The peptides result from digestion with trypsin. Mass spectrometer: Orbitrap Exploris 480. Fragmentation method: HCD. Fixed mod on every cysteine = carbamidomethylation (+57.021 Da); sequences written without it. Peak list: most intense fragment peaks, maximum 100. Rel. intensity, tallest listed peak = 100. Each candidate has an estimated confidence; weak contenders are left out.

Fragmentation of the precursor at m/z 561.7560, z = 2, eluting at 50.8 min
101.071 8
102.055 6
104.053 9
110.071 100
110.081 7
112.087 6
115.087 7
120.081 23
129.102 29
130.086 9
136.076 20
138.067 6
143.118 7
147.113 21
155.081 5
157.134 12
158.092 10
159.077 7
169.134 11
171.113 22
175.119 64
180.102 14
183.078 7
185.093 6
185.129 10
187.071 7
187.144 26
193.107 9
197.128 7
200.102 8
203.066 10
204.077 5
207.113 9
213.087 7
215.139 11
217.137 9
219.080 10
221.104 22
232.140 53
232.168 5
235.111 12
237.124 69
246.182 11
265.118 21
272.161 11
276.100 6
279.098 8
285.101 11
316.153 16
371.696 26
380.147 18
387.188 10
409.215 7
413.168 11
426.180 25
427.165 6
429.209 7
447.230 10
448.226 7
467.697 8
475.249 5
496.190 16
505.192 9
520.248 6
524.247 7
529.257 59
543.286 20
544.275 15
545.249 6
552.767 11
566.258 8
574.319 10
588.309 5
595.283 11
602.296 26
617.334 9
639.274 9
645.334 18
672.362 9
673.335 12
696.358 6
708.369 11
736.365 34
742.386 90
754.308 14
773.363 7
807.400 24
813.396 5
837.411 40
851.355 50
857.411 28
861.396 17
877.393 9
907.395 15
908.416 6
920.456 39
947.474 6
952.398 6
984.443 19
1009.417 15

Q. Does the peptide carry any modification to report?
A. None.

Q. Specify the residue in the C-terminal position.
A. Arginine, written R.

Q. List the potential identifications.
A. IGTPDDYADR (very high, 99%)

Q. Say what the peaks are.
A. Imm-R-NH3 (112.087) | Imm-Y (136.076) | a2 (143.118) | y1-NH3 (158.092) | b2 (171.113) | y1 (175.119) | b3 (272.161) | y7++ (426.180) | y8-H2O++ (467.697) | y4 (524.247) | y5 (639.274) | y7 (851.355) | y8 (952.398) | y9 (1009.417)
Another precursor seems to contribute: TYDPGGEIGGR (2+, m/z 561.26): y2 (232.140) | b2 (265.118) | b3 (380.147) | y6 (588.309) | y7 (645.334) | y8 (742.386) | y9 (857.411)